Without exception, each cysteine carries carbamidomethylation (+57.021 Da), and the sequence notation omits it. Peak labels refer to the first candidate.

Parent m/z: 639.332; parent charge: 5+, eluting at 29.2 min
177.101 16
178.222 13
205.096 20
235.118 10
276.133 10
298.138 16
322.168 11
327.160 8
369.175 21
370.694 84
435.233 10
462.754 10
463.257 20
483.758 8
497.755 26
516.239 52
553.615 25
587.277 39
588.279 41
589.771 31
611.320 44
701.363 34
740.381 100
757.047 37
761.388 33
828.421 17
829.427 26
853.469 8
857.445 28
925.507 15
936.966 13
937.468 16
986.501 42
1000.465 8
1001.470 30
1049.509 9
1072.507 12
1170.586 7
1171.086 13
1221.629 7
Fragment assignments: y3 435.233 | y5²⁺ 322.168 | y6 740.381 | y6²⁺ 370.694 | y7 853.469 | y8²⁺ 462.754 | y11 1221.629 | y11²⁺ 611.320 | b9 857.445 | b10²⁺ 497.755 | b16²⁺ 761.388 | b17³⁺ 553.615 | b19²⁺ 936.966 | b20²⁺ 986.501 | b23³⁺ 757.047 | b24²⁺ 1170.586 | internal-PH 235.118 | internal-PAE 298.138 | internal-PAEA 369.175 | b19²⁺ isotope 937.468 | b24²⁺ isotope 1171.086
Candidate: VAGRTDTGVHATGQVAHVDVPAEALPHAYPR (confidence 90%)
Modified residues: none
Formula: C139H218N44O43
Protein match: tRNA pseudouridine synthase A (truA, I7FGI9)
Residues: 67-97
Species: Mycolicibacterium smegmatis
Stretches of unproven order: V1-V9, A11-A16, V18-D19, P21-E23, H27-A28, Y29-R31

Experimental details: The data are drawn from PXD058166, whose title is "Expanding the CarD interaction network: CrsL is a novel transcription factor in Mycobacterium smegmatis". Origin (species): Mycolicibacterium smegmatis. Conditions of this sample: material: cells; genotype: ApeB-FLAG; treatment: anhydrotetracycline induction; dose: 10 ng/mL anhydrotetracycline; time: stationary phase (24 h); medium: Middlebrook 7H9 with 0.2% glycerol and 0.05% Tween 80; extract: anti-FLAG immunoprecipitation eluate. The enzyme used for digestion was trypsin. The instrument was Orbitrap Fusion Lumos, and the fragmentation method was HCD.